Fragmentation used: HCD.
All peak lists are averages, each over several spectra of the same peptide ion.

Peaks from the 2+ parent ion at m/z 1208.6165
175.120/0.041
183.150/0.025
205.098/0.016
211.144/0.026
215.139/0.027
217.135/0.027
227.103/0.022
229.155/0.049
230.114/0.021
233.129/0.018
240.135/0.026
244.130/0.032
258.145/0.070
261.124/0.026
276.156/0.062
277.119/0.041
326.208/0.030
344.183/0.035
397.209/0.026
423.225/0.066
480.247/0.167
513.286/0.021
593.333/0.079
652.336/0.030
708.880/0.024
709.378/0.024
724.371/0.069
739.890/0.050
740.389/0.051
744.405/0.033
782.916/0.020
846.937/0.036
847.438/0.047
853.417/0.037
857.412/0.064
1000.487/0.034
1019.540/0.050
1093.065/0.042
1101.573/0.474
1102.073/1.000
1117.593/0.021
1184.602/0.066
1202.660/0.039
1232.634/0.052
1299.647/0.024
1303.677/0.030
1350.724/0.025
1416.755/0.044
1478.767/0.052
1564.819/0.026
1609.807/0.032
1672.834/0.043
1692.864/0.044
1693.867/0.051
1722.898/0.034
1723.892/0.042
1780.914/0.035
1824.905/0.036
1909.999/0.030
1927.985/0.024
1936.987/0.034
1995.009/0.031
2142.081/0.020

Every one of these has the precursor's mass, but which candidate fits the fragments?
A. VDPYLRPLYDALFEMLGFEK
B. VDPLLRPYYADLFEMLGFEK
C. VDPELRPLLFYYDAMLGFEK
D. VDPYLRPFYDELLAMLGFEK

Choice A (VDPYLRPLYDALFEMLGFEK).

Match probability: 0.99
Peak assignments: 183.150 = int. PL-CO, 205.098 = int. GF, 211.144 = int. PL, 233.129 = int. PY-CO, 258.145 = y2-H2O, 261.124 = int. PY, 276.156 = y2, 277.119 = int. FE, 423.225 = y3, 480.247 = y4, 593.333 = y5, 652.336 = b11++, 708.880 = b12++, 709.378 = b12++ isotope, 724.371 = y6, 744.405 = b6, 846.937 = b14++, 847.438 = b14++ isotope, 853.417 = y7, 1000.487 = y8, 1093.065 = y18-NH3++, 1101.573 = y18++, 1102.073 = y18++ isotope, 1117.593 = b9, 1184.602 = y10, 1232.634 = b10, 1299.647 = y11, 1303.677 = b11, 1416.755 = b12, 1672.834 = y14, 1692.864 = b14, 1693.867 = b14 isotope, 1936.987 = b16